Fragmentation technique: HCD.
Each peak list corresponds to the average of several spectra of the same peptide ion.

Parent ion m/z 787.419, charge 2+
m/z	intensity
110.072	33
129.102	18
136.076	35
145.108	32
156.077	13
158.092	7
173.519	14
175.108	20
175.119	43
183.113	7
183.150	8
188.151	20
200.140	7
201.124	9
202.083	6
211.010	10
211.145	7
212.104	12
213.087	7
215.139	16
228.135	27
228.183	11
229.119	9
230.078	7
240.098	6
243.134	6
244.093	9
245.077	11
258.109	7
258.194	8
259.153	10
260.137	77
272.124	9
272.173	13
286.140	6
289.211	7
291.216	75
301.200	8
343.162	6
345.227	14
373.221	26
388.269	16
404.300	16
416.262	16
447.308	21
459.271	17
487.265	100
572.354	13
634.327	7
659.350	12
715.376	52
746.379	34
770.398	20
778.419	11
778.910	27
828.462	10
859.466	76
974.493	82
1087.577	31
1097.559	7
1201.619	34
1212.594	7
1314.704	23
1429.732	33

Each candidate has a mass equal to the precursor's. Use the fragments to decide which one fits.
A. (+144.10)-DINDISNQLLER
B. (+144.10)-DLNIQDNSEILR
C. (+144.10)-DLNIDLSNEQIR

Answer: C

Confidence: high, 99%
Assignments: whole tag 145.108, y1-NH3 158.092, y1 175.119, int. LS-H2O 183.113, int. LN-CO 200.140, int. LS 201.124, int. SN 202.083, int. LN 228.135, int. ID 229.119, int. EQ-H2O 240.098, int. NE 244.093, int. EQ 258.109, b1 260.137, int. NID 343.162, a2 345.227, b2 373.221, y3 416.262, a3 459.271, b3 487.265, y5 659.350, b5 715.376, y6 746.379, prec-H2O++ 778.419, prec-NH3++ 778.910, b6 828.462, y7 859.466, y8 974.493, y9 1087.577, y10 1201.619, y11 1314.704